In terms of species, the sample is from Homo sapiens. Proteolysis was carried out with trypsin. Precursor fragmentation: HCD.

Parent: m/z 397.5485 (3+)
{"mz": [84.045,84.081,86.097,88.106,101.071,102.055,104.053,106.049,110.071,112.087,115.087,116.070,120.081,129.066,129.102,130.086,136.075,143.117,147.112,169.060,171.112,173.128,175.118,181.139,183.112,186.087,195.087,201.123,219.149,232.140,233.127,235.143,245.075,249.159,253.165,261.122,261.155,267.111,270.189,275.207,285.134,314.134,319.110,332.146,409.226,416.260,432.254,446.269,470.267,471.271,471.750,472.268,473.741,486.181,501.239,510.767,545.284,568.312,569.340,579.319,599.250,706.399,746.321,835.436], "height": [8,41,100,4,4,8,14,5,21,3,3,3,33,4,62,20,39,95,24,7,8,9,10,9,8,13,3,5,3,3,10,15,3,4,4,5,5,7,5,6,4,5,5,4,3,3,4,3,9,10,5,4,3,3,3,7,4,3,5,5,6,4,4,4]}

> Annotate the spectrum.
147.112 [y1 +K], 275.207 [y2 +K], 569.340 [y4 +FF], 706.399 [y5 +H], 835.436 [y6 +E], 510.767 [y8(2+) +GQ], 171.112 [b2 +GI], 129.102 [y1-18], 130.086 [y1-17], 409.226 [y6-18(2+)], 473.741 [y7-17(2+)], 143.117 [a2], 186.087 [int(GQ)], 285.134 [int(HF)], 84.045 [Imm-E-18], 84.081 [Imm-K-17], 86.097 [Imm-L/I], 101.071 [Imm-Q], 102.055 [Imm-E], 110.071 [Imm-H], 120.081 [Imm-F]

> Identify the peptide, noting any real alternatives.
GIGQEHFFKK (0.99)

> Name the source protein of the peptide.
A-kinase anchor protein 8 (AKAP8, O43823), residues 466 to 475.

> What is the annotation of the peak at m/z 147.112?
Ion y1 is the peak at m/z 147.112: the last residue (K), charge 1+.

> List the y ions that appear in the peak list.
y1, y2, y4, y5, y6 and y8.